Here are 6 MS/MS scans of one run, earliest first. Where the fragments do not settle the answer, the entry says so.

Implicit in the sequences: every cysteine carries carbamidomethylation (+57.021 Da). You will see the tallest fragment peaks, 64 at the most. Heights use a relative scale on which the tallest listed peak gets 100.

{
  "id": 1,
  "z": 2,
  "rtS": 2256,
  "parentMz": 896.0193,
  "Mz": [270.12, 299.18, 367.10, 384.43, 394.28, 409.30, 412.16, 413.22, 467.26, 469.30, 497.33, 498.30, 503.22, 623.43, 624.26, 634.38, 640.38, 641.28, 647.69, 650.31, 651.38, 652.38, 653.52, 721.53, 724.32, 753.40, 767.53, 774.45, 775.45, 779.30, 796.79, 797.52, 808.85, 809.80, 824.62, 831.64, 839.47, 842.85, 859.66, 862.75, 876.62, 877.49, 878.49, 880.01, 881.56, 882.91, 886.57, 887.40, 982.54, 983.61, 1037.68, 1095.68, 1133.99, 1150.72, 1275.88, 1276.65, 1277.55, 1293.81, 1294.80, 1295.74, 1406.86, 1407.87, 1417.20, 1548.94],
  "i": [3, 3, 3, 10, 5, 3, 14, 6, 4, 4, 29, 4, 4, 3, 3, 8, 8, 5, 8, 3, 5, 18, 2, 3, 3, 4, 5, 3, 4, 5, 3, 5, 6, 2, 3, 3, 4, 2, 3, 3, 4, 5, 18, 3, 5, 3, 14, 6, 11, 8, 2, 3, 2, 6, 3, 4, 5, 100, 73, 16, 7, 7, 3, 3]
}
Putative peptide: IKAALPTLTQLHEAGAR isolated at M+1
How sure: 99%
Matched intensity: 60% | Backbone bonds with an ion: 9 of 16
Interpreted peaks:
384.43,b4
497.33,b5
498.30,b5 M+1
503.22,y5
623.43,y6-NH3
640.38,y6
647.69,y12²⁺
753.40,y7
881.56,y8
886.57,precursor-H2O²⁺
982.54,y9
983.61,y9 M+1
1037.68,b10
1095.68,y10
1150.72,b11
1276.65,y12-NH3
1293.81,y12
1294.80,y12 M+1
1406.86,y13
1407.87,y13 M+1
1548.94,y15

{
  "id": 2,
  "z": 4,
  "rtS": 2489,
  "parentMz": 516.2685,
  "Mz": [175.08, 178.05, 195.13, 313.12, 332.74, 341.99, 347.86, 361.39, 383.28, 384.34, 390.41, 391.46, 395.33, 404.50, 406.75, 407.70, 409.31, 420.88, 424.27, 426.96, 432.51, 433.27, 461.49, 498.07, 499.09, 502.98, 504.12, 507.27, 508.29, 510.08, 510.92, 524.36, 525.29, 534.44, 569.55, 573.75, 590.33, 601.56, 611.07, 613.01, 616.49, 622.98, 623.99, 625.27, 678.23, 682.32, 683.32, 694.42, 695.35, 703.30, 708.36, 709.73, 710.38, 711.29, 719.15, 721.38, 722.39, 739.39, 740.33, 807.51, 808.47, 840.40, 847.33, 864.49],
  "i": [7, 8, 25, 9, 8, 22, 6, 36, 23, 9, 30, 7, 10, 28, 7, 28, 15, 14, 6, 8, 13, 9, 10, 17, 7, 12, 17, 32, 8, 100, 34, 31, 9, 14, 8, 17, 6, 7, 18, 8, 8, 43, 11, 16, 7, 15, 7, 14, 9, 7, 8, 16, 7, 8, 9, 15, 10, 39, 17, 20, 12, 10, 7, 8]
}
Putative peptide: GHFFVDHPELVASLQHAR isolated at M+2
How sure: 99%
Matched intensity: 26% | Backbone bonds with an ion: 10 of 17
Interpreted peaks:
175.08,y1
195.13,b2
341.99,b3
383.28,y3
407.70,y11³⁺
420.88,b7²⁺
498.07,y9²⁺
573.75,y15³⁺
590.33,b10²⁺
611.07,y11²⁺
622.98,y16³⁺
703.30,b6
711.29,y6
719.15,b13²⁺
840.40,b7
864.49,y8-NH3

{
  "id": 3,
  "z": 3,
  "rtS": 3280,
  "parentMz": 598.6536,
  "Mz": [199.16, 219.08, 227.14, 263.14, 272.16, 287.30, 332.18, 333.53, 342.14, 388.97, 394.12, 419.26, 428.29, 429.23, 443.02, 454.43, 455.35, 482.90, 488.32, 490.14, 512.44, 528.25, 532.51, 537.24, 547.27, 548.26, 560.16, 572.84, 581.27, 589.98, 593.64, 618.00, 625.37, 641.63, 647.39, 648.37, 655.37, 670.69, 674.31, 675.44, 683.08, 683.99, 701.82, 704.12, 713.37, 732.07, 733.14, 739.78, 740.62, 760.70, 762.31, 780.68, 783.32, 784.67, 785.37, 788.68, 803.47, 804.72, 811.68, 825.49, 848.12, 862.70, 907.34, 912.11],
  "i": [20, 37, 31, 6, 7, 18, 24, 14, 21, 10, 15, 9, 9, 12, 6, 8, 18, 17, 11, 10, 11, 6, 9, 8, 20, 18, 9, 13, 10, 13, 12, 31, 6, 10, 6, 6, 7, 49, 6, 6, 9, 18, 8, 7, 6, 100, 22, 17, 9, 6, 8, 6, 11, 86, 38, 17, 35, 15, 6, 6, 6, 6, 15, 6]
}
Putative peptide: VSELMGLVGLEPAHANR isolated at M+1
How sure: 70%
Competing matches: something unlisted, probability 30%
Interpreted peaks:
272.16,y2-NH3
342.14,y3-H2O
429.23,b4
454.43,y8²⁺
482.90,y9²⁺
532.51,y10²⁺
560.16,b5
647.39,y6-H2O
648.37,y6-NH3
683.08,y13²⁺
739.78,y14²⁺
907.34,y8

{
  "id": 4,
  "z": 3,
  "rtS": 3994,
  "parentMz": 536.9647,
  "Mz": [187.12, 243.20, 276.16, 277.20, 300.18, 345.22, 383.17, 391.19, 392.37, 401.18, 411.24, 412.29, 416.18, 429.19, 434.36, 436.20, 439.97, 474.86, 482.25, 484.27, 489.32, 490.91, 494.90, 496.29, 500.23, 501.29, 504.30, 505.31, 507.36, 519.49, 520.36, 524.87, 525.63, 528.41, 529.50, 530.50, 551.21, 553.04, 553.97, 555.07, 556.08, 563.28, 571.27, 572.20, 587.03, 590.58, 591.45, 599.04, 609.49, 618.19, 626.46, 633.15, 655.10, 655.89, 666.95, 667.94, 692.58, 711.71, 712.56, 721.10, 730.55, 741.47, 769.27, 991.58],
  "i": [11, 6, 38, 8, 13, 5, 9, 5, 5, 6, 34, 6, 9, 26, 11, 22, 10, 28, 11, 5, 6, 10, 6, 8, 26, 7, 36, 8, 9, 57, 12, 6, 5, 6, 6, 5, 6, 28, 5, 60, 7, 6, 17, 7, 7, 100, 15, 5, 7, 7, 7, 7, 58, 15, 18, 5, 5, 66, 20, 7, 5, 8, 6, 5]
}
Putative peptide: ADLEAAGLHLLLDTR isolated at M+1
How sure: 99%
Matched intensity: 73% | Backbone bonds with an ion: 12 of 14
Interpreted peaks:
187.12,b2
276.16,y2
300.18,b3
391.19,y3
401.18,a4
411.24,b4-H2O
412.29,b4-H2O M+1
429.19,b4
434.36,y7²⁺
439.97,b9²⁺
474.86,y13³⁺
490.91,y8²⁺
496.29,b10²⁺
500.23,b5
501.29,b5 M+1
504.30,y4
505.31,y4 M+1
519.49,y9²⁺
553.04,b11²⁺
555.07,y10²⁺
571.27,b6
572.20,b6 M+1
590.58,y11²⁺
609.49,b12²⁺
655.10,y12²⁺
666.95,b13²⁺
711.71,y13²⁺
730.55,y6
741.47,b8
991.58,b10

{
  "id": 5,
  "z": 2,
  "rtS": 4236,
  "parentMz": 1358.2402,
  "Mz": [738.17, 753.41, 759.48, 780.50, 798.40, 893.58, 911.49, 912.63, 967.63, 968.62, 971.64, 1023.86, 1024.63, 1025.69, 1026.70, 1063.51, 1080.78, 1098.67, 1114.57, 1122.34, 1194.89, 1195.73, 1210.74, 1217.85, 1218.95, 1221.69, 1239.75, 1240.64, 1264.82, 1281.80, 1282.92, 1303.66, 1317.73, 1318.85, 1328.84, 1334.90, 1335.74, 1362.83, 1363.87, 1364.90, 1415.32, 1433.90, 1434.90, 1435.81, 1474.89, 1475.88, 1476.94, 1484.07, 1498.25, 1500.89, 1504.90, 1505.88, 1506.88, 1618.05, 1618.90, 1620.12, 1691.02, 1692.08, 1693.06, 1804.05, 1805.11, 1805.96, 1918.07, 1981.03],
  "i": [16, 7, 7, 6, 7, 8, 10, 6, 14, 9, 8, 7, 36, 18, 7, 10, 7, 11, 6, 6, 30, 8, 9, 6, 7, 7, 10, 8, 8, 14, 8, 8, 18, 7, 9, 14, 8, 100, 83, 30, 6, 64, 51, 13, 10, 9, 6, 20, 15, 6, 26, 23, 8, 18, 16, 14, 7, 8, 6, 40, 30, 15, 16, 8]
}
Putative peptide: LSGLGLEQIGELAAPAGLGPCHALLTR isolated at M+1
How sure: 90%
Matched intensity: 66% | Backbone bonds with an ion: 10 of 26
Interpreted peaks:
780.50,b8-H2O
798.40,b8
893.58,b9-H2O
911.49,b9
912.63,b9 M+1
967.63,y8
968.62,b10
1024.63,y9
1025.69,y9 M+1
1080.78,b11-NH3
1194.89,y11
1195.73,y11 M+1
1210.74,b12
1264.82,b13-NH3
1281.80,b13
1282.92,b13 M+1
1334.90,b14-H2O
1335.74,b14-H2O M+1
1362.83,y13
1363.87,y13 M+1
1433.90,y14
1434.90,y14 M+1
1504.90,y15
1505.88,y15 M+1
1618.05,y16
1618.90,y16 M+1
1691.02,b18
1692.08,b18 M+1
1804.05,y18
1805.11,y18 M+1

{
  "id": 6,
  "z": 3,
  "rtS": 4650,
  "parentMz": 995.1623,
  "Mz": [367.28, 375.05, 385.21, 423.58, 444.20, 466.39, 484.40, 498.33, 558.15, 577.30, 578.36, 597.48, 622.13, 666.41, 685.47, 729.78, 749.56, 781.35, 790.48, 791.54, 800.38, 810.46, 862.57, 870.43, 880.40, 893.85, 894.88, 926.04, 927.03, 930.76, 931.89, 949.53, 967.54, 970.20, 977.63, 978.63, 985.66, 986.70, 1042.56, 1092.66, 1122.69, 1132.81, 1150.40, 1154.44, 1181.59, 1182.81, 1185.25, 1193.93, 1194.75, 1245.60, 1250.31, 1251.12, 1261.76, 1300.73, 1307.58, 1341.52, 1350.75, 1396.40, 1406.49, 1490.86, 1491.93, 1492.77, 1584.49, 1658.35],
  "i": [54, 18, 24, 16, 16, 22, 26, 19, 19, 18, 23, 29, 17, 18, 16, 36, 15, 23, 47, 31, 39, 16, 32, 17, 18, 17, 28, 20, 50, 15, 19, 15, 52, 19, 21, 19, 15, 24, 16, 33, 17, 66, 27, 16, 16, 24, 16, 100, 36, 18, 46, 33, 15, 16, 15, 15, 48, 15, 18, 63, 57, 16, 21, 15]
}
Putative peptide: AIVSLLSDWFPATTGEMIHVDGGLHSTGA isolated at M+1
How sure: 90%
Matched intensity: 25% | Backbone bonds with an ion: 7 of 28
Interpreted peaks:
466.39,b5-H2O
484.40,b5
597.48,b6
666.41,b7-H2O
926.04,y19²⁺
985.66,b9
1092.66,y21²⁺
1132.81,b10
1150.40,y22²⁺
1193.93,y23²⁺
1250.31,y24²⁺
1300.73,b12

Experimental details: Species sampled: Cutibacterium granulosum DSM 20700. The protein sample was treated with trypsin for digestion. Which instrument and fragmentation? Orbitrap Fusion Lumos and CID. MS2 resolution: low (0.5 m/z tolerance).